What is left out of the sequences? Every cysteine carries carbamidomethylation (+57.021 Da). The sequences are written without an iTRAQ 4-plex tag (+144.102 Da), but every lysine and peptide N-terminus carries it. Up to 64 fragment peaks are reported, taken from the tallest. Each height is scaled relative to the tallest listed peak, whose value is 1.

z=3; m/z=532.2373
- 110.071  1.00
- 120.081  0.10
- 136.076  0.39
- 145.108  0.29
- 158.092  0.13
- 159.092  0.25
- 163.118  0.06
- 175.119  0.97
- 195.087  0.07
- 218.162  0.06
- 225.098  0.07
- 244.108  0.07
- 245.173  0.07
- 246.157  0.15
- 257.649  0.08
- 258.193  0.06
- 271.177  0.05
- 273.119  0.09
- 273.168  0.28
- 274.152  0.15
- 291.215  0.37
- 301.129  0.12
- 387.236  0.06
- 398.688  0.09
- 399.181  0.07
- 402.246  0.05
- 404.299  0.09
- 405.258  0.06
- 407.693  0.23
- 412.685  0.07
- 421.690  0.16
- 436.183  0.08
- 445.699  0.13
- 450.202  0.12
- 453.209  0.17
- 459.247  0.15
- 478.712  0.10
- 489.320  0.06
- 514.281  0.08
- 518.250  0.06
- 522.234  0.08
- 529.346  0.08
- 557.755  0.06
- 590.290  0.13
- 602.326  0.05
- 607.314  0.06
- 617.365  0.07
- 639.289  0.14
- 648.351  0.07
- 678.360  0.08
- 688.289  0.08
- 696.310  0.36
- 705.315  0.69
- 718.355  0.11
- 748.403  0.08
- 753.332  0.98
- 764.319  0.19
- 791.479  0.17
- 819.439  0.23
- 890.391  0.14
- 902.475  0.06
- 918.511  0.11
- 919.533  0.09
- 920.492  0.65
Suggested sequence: QWMDHGGWYDR (99%)
Formula: C69[13C]3H95N20[15N]O19S
Mass error: -0.3 ppm
Share of listed intensity explained: 63%
Backbone bonds with an ion: 9 of 10
Protein: Dynein axonemal heavy chain 1 (Dnah1, E9Q8T7)
Residues: 2300-2310
Species: Mus musculus
Precursor neutral mass: 1593.690 Da
Order not fixed by the main ion series: Y9-D10
Peak identities:
- 110.071  1.00 (Imm-H)
- 120.081  0.10 (?)
- 136.076  0.39 (Imm-Y)
- 145.108  0.29 (whole tag)
- 158.092  0.13 (y1-NH3)
- 159.092  0.25 (Imm-W)
- 163.118  0.06 (?)
- 175.119  0.97 (y1)
- 195.087  0.07 (int HG)
- 218.162  0.06 (?)
- 225.098  0.07 (?)
- 244.108  0.07 (int GW)
- 245.173  0.07 (a1)
- 246.157  0.15 (?)
- 257.649  0.08 (?)
- 258.193  0.06 (?)
- 271.177  0.05 (?)
- 273.119  0.09 (y2-NH3)
- 273.168  0.28 (b1)
- 274.152  0.15 (?)
- 291.215  0.37 (?)
- 301.129  0.12 (int GGW)
- 387.236  0.06 (?)
- 398.688  0.09 (?)
- 399.181  0.07 (?)
- 402.246  0.05 (?)
- 404.299  0.09 (?)
- 405.258  0.06 (?)
- 407.693  0.23 (?)
- 412.685  0.07 (b5-H2O++)
- 421.690  0.16 (b5++)
- 436.183  0.08 (y3-NH3)
- 445.699  0.13 (y7++)
- 450.202  0.12 (b6++)
- 453.209  0.17 (y3)
- 459.247  0.15 (b2)
- 478.712  0.10 (b7++)
- 489.320  0.06 (?)
- 514.281  0.08 (?)
- 518.250  0.06 (?)
- 522.234  0.08 (?)
- 529.346  0.08 (?)
- 557.755  0.06 (?)
- 590.290  0.13 (b3)
- 602.326  0.05 (?)
- 607.314  0.06 (?)
- 617.365  0.07 (?)
- 639.289  0.14 (y4)
- 648.351  0.07 (?)
- 678.360  0.08 (?)
- 688.289  0.08 (b4-NH3)
- 696.310  0.36 (y5)
- 705.315  0.69 (b4)
- 718.355  0.11 (?)
- 748.403  0.08 (?)
- 753.332  0.98 (y6)
- 764.319  0.19 (?)
- 791.479  0.17 (?)
- 819.439  0.23 (?)
- 890.391  0.14 (y7)
- 902.475  0.06 (?)
- 918.511  0.11 (?)
- 919.533  0.09 (?)
- 920.492  0.65 (?)

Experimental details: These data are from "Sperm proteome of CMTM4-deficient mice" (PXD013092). The sample was prepared from Mus musculus. Recorded for this sample: material: sperm; itraq mix: Cmtm4 knockout and wild type. The protease here was trypsin. Instrument = Q Exactive.